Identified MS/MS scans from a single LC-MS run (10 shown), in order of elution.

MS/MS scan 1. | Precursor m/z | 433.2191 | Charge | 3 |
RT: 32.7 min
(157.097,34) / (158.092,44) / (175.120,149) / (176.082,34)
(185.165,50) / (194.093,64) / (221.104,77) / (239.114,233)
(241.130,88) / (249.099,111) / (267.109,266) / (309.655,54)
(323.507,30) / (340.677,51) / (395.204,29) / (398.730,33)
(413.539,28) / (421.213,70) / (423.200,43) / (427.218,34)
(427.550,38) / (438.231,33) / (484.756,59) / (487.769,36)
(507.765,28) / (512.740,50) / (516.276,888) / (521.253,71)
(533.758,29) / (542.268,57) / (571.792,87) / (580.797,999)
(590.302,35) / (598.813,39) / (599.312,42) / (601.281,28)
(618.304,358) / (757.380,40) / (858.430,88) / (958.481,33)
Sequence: HEGVTRPSC[Carbamidomethyl]VR
Match probability: 99%
Precursor error: -0.2 ppm
Explained intensity: 83%
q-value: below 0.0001
Peak annotations: 157.097 = GV internal | 158.092 = y1-NH3 | 175.120 = y1 | 239.114 = a2 | 249.099 = b2-H2O | 267.109 = b2 | 309.655 = y5²⁺ | 340.677 = b6²⁺ | 395.204 = a4 | 423.200 = b4 | 427.218 = precursor-H2O³⁺ | 427.550 = precursor-H2O³⁺ isotope | 438.231 = y7²⁺ | 487.769 = y8²⁺ | 507.765 = y9-NH3²⁺ | 512.740 = b9²⁺ | 516.276 = y9²⁺ | 521.253 = y4 | 571.792 = y10-H2O²⁺ | 580.797 = y10²⁺ | 601.281 = y5-NH3 | 618.304 = y5 | 757.380 = y6-NH3 | 858.430 = y7-NH3

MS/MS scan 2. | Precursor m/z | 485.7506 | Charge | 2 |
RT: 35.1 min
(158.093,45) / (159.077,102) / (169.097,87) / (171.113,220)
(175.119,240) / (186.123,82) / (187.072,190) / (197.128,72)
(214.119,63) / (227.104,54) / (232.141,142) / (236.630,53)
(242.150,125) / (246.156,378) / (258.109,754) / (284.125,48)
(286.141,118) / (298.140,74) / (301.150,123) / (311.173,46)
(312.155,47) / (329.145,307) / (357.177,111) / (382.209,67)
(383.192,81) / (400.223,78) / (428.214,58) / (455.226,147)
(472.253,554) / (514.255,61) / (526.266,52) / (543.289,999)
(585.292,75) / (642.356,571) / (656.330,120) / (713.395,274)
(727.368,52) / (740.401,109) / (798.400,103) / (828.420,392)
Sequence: AADAVAPEAR
Match probability: 99%
Precursor error: -1.3 ppm
Explained intensity: 77%
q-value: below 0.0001
Peak annotations: 158.093 = y1-NH3 | 159.077 = AD-CO internal | 169.097 = AP internal | 175.119 = y1 | 187.072 = AD internal | 227.104 = PE internal | 246.156 = y2 | 258.109 = b3 | 286.141 = DAV internal | 298.140 = APE internal | 301.150 = a4 | 329.145 = b4 | 357.177 = ADAV internal | 428.214 = b5 | 455.226 = y4-NH3 | 472.253 = y4 | 526.266 = y5-NH3 | 543.289 = y5 | 642.356 = y6 | 713.395 = y7 | 828.420 = y8
Likely co-fragmented peptide: VAAAAAAMHR (2+), giving 171.113 = b2 | 242.150 = b3 | 514.255 = y4 | 585.292 = y5 | 656.330 = y6 | 727.368 = y7 | 798.400 = y8

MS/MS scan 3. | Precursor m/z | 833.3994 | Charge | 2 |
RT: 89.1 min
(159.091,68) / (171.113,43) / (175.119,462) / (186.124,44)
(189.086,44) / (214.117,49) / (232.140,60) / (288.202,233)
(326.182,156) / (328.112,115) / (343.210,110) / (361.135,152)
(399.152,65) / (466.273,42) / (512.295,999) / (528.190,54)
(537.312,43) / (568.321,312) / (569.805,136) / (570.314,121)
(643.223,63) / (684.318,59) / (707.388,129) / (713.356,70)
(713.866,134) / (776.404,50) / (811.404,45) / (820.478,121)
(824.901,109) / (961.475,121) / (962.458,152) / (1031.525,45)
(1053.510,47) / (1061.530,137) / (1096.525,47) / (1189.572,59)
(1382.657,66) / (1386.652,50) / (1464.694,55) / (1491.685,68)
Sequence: [Gln->pyro-Glu]-QESAEDWLRPQPAR
Match probability: 99%
Precursor error: -3.9 ppm
Explained intensity: 62%
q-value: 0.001
Peak annotations: 159.091 = imm(W) | 175.119 = y1 | 326.182 = y3-NH3 | 328.112 = b3 | 343.210 = y3 | 399.152 = b4 | 512.295 = y8²⁺ | 528.190 = b5 | 568.321 = y5 | 569.805 = y9²⁺ | 643.223 = b6 | 707.388 = y6-NH3 | 713.356 = y12²⁺ | 820.478 = y7-NH3 | 824.901 = precursor-NH3²⁺ | 1491.685 = b13

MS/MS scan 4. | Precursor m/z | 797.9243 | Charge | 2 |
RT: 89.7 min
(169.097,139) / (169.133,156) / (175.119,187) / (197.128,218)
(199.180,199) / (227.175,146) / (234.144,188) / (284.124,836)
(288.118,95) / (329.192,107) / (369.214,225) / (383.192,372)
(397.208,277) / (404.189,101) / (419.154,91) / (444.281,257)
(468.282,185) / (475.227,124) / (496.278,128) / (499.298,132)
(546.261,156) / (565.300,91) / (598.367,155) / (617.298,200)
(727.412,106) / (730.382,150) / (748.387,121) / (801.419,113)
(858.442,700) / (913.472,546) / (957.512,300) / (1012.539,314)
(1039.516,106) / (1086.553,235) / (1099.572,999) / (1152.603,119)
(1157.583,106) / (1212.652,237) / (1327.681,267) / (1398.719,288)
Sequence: VPADISVDAEVGIGPR
Match probability: 99%
Precursor error: -1.4 ppm
Explained intensity: 62%
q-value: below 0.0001
Peak annotations: 169.097 = PA internal | 169.133 = a2 | 175.119 = y1 | 197.128 = b2 | 284.124 = PAD internal | 329.192 = y3 | 383.192 = b4 | 397.208 = PADI internal | 468.282 = a5 | 496.278 = b5 | 499.298 = y5 | 565.300 = b6-H2O | 598.367 = y6 | 727.412 = y7 | 748.387 = y15²⁺ | 913.472 = y9 | 1012.539 = y10 | 1099.572 = y11 | 1212.652 = y12 | 1327.681 = y13 | 1398.719 = y14

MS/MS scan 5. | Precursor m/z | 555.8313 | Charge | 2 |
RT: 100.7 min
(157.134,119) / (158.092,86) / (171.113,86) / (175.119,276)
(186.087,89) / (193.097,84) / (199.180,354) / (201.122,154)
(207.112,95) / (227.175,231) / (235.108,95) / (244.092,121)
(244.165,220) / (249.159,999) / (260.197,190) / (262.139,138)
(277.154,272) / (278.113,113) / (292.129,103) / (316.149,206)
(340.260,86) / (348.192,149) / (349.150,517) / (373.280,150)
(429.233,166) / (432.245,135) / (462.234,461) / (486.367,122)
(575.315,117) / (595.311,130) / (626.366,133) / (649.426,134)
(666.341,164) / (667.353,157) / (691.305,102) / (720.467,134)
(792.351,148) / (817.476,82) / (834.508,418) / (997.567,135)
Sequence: LYNAYLILK
Match probability: 99%
Precursor error: -0.4 ppm
Explained intensity: 64%
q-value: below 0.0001
Peak annotations: 158.092 = NA-CO internal | 186.087 = NA internal | 199.180 = LI-CO internal | 207.112 = AY-CO internal | 227.175 = LI internal | 235.108 = AY internal | 249.159 = a2 | 260.197 = y2 | 277.154 = b2 | 278.113 = YN internal | 340.260 = LIL internal | 348.192 = AYL internal | 349.150 = YNA internal | 373.280 = y3 | 462.234 = b4 | 486.367 = y4 | 649.426 = y5 | 720.467 = y6 | 817.476 = y7-NH3 | 834.508 = y7 | 997.567 = y8

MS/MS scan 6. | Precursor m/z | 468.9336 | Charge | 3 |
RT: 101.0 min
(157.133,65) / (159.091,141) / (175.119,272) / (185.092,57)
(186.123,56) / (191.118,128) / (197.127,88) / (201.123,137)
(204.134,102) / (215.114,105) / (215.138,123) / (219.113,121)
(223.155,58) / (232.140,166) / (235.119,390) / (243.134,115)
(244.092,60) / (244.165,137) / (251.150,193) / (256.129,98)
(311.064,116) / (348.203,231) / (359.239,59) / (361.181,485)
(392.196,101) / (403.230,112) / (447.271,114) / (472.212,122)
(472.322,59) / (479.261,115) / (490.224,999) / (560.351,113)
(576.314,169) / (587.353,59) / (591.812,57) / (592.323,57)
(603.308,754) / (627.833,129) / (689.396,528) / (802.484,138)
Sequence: IPHLVEIIEERG
Match probability: 98%
Precursor error: +1.2 ppm
Explained intensity: 69%
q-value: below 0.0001
Peak annotations: 215.114 = y2-NH3 | 215.138 = EI-CO internal | 223.155 = HL-CO internal | 232.140 = y2 | 235.119 = PH internal | 243.134 = EI internal | 251.150 = HL internal | 348.203 = b3 | 361.181 = y3 | 447.271 = PHLV internal | 472.212 = y4-H2O | 479.261 = HLVE internal | 490.224 = y4 | 560.351 = b5 | 576.314 = PHLVE internal | 603.308 = y5 | 689.396 = b6 | 802.484 = b7

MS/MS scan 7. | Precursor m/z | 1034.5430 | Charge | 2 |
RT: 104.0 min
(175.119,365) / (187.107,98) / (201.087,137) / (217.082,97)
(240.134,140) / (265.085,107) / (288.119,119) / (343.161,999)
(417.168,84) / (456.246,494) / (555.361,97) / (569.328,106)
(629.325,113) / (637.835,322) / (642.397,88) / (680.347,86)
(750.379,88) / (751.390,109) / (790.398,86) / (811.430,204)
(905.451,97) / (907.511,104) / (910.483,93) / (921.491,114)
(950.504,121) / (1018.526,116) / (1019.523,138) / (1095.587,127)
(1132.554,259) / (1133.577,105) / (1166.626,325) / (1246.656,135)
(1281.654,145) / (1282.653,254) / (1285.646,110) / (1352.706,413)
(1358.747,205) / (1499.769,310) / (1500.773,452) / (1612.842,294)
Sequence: DVQILFADASTGAHSPALVR
Match probability: 99%
Precursor error: -1.7 ppm
Explained intensity: 52%
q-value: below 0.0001
Peak annotations: 175.119 = y1 | 187.107 = a2 | 343.161 = b3 | 456.246 = b4 | 555.361 = y5 | 569.328 = b5 | 642.397 = y6 | 750.379 = y15²⁺ | 907.511 = y9 | 1095.587 = y11 | 1166.626 = y12 | 1281.654 = y13 | 1499.769 = y15 | 1500.773 = y15 isotope | 1612.842 = y16

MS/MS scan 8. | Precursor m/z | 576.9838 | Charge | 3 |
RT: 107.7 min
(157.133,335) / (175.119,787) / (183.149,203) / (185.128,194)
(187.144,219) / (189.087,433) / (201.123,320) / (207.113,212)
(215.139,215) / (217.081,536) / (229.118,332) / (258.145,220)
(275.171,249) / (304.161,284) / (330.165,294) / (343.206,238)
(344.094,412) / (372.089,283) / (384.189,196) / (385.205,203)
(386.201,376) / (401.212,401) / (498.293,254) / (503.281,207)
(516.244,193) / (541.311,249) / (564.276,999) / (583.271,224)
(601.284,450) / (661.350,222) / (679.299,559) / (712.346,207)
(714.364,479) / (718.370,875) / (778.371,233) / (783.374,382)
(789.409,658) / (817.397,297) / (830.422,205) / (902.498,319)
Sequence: SEIAAELIIAGGTVEQK
Match probability: 99%
Precursor error: -0.6 ppm
Explained intensity: 41%
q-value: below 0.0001
Peak annotations: 189.087 = a2 | 217.081 = b2 | 258.145 = y2-NH3 | 275.171 = y2 | 330.165 = b3 | 385.205 = EIAA internal | 386.201 = y3-H2O | 503.281 = y4 | 583.271 = b6-H2O | 601.284 = b6 | 661.350 = y6 | 714.364 = b7 | 718.370 = y7 | 789.409 = y8 | 902.498 = y9
Likely co-fragmented peptide: FSTLVDITAVDYPER (3+), giving 175.119 = y1 | 304.161 = y2 | 401.212 = y3 | 564.276 = y4 | 679.299 = y5 | 778.371 = y6

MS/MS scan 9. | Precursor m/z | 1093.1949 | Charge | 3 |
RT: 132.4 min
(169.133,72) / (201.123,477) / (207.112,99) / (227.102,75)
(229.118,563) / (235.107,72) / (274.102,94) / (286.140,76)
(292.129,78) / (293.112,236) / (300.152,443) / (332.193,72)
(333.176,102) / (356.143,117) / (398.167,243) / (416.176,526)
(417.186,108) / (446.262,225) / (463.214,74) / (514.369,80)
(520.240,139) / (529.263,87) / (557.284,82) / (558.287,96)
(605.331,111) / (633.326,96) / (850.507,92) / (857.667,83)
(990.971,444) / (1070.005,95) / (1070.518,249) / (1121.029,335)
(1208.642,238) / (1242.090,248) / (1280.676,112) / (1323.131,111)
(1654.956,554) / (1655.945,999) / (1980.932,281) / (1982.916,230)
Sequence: DIAYGLYEITGTPEEC[Carbamidomethyl]WASVGDKYILADK
Match probability: 90%
Precursor error: +2.8 ppm
Explained intensity: 43%
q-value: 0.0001
Peak annotations: 201.123 = a2 | 229.118 = b2 | 292.129 = AYG internal | 300.152 = b3 | 333.176 = y3 | 356.143 = PEE internal | 446.262 = y4 | 463.214 = b4 | 520.240 = b5 | 605.331 = a6 | 633.326 = b6 | 850.507 = y7 | 990.971 = y17²⁺ | 1070.005 = y19²⁺ | 1208.642 = y11 | 1323.131 = y23²⁺ | 1980.932 = y17
Likely co-fragmented peptide: SADAAIPVETVNATTLDLILR (2+), giving 274.102 = b3 | 416.176 = b5 | 514.369 = y4 | 529.263 = b6

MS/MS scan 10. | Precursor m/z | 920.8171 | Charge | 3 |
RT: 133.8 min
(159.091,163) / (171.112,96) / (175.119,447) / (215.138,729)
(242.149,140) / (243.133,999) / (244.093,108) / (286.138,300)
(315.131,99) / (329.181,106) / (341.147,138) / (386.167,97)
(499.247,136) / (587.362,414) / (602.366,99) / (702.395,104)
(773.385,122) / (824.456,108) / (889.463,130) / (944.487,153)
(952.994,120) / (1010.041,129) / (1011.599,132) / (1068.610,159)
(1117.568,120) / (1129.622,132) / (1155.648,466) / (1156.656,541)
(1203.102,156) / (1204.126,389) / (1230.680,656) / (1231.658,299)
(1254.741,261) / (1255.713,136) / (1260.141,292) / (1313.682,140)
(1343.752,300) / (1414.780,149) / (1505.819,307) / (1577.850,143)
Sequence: IELGDNTLQEAAGGHVSGPLVDWLLR
Match probability: 90%
Precursor error: +1.9 ppm
Explained intensity: 61%
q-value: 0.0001
Peak annotations: 159.091 = imm(W) | 171.112 = LG internal | 175.119 = y1 | 215.138 = a2 | 242.149 = LQ internal | 243.133 = b2 | 286.138 = LGD internal | 329.181 = NTL internal | 587.362 = y4 | 702.395 = y5 | 824.456 = y16²⁺ | 944.487 = y18-NH3²⁺ | 952.994 = y18²⁺ | 1011.599 = y8 | 1068.610 = y9 | 1155.648 = y10 | 1156.656 = y10 isotope | 1203.102 = y23²⁺ | 1254.741 = y11 | 1505.819 = y14

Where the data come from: Organisms in this study: Alteromonas macleodii and Ruegeria pomeroyi DSS-3. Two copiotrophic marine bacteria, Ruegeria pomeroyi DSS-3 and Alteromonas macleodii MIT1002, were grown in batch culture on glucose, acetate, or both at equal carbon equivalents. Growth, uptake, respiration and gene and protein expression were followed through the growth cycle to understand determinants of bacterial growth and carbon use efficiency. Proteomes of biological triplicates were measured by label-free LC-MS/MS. Digestion of the proteins employed trypsin. Run on Orbitrap Fusion.